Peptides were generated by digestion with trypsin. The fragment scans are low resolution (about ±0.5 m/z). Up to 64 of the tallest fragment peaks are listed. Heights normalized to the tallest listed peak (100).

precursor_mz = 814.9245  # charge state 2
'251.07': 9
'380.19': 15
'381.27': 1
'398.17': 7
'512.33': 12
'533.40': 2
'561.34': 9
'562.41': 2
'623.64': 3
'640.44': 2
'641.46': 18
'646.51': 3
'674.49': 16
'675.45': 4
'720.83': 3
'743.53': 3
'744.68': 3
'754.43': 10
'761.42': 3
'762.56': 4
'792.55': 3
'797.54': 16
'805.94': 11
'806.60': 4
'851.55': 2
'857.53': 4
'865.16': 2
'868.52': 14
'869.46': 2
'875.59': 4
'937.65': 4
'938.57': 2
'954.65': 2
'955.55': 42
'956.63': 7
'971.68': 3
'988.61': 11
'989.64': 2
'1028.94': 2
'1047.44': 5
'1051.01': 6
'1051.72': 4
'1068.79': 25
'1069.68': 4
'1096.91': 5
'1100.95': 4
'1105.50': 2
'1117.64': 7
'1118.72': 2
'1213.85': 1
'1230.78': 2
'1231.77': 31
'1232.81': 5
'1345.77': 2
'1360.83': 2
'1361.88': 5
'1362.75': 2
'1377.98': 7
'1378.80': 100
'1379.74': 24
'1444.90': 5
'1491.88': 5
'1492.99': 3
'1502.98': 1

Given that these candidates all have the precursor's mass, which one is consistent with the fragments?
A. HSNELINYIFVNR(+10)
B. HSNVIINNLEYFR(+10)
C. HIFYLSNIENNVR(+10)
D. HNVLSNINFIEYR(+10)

C

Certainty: confident
Peak assignments: 512.33 y4 | 641.46 y5 | 754.43 y6 | 868.52 y7 | 955.55 y8 | 1068.79 y9 | 1231.77 y10 | 1378.80 y11 | 1491.88 y12 | 251.07 b2 | 561.34 b4 | 674.49 b5 | 761.42 b6 | 875.59 b7 | 988.61 b8 | 1117.64 b9 | 1345.77 b11 | 1444.90 b12 | 851.55 y7-NH3 | 937.65 y8-H2O | 1360.83 y11-H2O | 380.19 b3-H2O | 743.53 b6-H2O | 857.53 b7-H2O | 971.68 b8-NH3 | 533.40 a4 | 646.51 a5 | 805.94 prec-H2O^2+ | 562.41 b4 13C | 675.45 b5 13C | 869.46 y7 13C | 956.63 y8 13C | 989.64 b8 13C | 1069.68 y9 13C | 1118.72 b9 13C | 1232.81 y10 13C | 1379.74 y11 13C | 1492.99 y12 13C